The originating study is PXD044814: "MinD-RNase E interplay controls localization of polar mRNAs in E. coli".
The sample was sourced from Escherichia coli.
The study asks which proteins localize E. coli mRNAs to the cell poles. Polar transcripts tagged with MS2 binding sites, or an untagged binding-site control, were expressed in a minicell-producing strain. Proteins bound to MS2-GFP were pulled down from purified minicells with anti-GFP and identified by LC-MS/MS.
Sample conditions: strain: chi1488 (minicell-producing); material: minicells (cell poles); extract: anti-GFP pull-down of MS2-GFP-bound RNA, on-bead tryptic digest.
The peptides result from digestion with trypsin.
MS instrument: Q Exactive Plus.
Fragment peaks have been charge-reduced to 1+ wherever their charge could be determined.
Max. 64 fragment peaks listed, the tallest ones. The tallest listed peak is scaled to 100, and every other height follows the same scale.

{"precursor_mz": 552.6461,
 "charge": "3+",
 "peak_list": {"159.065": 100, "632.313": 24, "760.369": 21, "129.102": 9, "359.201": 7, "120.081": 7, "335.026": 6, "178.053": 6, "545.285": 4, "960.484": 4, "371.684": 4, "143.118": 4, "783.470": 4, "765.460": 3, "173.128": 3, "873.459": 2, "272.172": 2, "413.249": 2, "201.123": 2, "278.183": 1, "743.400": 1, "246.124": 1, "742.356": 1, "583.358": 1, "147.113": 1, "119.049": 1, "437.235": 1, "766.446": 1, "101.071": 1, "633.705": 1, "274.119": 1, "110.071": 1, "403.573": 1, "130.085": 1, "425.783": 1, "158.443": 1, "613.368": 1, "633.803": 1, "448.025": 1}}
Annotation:
y2: 272.172
y3: 359.201
y4: 545.285
y5: 632.313
y6: 760.369
y7: 873.459
y7++: 437.235
y8: 960.484
y13++: 743.400
b4: 413.249
b6: 583.358
b8: 783.470
y6-H2O: 742.356
y6-H2O++: 371.684
b8-H2O: 765.460
b8-NH3: 766.446
a2: 143.118
imm(Q): 101.071
Best match: AVKNGLLSIQSWSPR - 99%
Modified residues: none
Calculated mass: 1654.9155 Da
Precursor mass error: +0.6 ppm
Intensity explained: 37%
Cleavages seen: 10 of 14
Protein: tRNA (guanine-N(1)-)-methyltransferase (trmD, P0A875)
Location: 25-39
Organism: Escherichia coli
Observed mass: 1654.916 Da
Stretches of unproven order: A1-V2, K3-N4, G5-L6, P14-R15